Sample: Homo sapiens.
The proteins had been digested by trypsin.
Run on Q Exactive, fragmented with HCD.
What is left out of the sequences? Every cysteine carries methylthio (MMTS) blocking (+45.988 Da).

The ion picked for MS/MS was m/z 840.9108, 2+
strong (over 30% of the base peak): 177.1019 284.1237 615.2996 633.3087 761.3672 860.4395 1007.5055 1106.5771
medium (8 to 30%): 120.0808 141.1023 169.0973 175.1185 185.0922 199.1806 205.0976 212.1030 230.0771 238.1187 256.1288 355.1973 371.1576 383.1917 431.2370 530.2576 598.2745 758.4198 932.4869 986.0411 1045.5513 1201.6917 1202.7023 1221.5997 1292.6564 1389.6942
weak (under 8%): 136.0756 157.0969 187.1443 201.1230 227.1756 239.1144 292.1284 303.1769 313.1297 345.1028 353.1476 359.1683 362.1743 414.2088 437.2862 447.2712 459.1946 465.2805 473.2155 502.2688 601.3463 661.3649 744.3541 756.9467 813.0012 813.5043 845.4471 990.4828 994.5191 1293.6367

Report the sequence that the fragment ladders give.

The 2+ precursor at m/z 840.9108 corresponds to a neutral mass of 1679.807 Da.

y series from the C-terminal end, starting value H2O + H+ (19.018):
y1 175.1185: +156.1007 = R
y2 303.1769: +128.0584 = Q
y3 431.2370: +128.0601 = Q
y? 633.3087: +202.0717 = possibly A + M, or D + S (order not shown)
y? 761.3672: +128.0585 = Q
y? 860.4395: +99.0723 = V
y? 1007.5055: +147.0660 = F
y? 1106.5771: +99.0716 = V
y? 1221.5997: +115.0226 = D
y? 1292.6564: +71.0567 = A
y? 1389.6942: +97.0378 = P
Remainder from the last y ion to MH+: 291.12 = possibly Q + Y (order not shown)

In the b series, reading runs from the N-terminus and begins at a proton (1.007):
b2 205.0976: +204.0903 = possibly F + G (order not shown)
b3 292.1284: +87.0308 = S

Putting the steps together: [gap 204.0903]SPADVFVQ[gap 202.0717]QQR. This is not a full sequence.

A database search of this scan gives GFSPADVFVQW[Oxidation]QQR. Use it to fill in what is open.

GF accounts for the 204.0903 gap (calc. 204.090).
W[Oxidation] accounts for the 202.0717 gap (calc. 202.074).
Total: 1679.806 Da calculated, 1679.807 Da from the precursor.

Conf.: 0.90
Interpreted peaks: 120.08 (immonium F), 141.10 (int(PA-CO)), 157.10 (int(SP-CO)), 169.10 (int(PA)), 175.12 (y1), 177.10 (a2), 185.09 (int(SP)), 205.10 (b2), 238.12 (int(SPA-H2O)), 256.13 (int(SPA)), 284.12 (int(PAD)), 292.13 (b3), 303.18 (y2), 371.16 (int(SPAD)), 383.19 (int(PADV)), 414.21 (y3-NH3), 431.24 (y3), 530.26 (int(PADVF)), 615.30 (y4-H2O), 633.31 (y4), 761.37 (y5), 860.44 (y6), 990.48 (y7-NH3), 1007.51 (y7), 1106.58 (y8), 1221.60 (y9), 1292.66 (y10), 1389.69 (y11)